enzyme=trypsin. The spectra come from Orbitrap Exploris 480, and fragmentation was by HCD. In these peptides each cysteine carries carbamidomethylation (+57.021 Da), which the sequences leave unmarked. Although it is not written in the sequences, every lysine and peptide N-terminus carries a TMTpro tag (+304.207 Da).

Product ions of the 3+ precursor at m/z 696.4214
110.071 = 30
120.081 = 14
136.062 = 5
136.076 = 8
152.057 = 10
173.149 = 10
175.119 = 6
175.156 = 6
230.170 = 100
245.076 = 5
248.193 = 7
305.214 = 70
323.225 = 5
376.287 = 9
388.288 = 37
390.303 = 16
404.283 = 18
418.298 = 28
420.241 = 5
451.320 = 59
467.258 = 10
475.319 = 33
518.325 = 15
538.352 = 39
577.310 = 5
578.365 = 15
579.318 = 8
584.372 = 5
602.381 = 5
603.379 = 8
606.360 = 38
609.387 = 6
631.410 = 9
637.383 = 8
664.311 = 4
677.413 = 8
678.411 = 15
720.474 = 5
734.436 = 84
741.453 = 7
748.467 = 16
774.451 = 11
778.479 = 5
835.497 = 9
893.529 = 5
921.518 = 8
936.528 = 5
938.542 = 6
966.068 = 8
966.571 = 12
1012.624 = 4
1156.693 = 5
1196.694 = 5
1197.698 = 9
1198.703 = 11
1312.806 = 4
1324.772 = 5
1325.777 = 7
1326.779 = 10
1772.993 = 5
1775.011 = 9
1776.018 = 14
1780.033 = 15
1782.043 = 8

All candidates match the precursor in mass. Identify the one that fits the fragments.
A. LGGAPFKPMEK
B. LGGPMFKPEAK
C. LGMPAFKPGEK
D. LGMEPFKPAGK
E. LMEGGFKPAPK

LGMPAFKPGEK, choice C.

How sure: 99%
Fragment assignments: y1 at 451.320, y3 at 637.383, y4 at 734.436, y8²⁺ at 741.453, b1 at 418.298, b2 at 475.319, b3 at 606.360, b5 at 774.451, b6 at 921.518, b7²⁺ at 677.413, a1 at 390.303, a3 at 578.365, a6 at 893.529, internal PAFK at 748.467, imm(F) at 120.081, tag ion at 305.214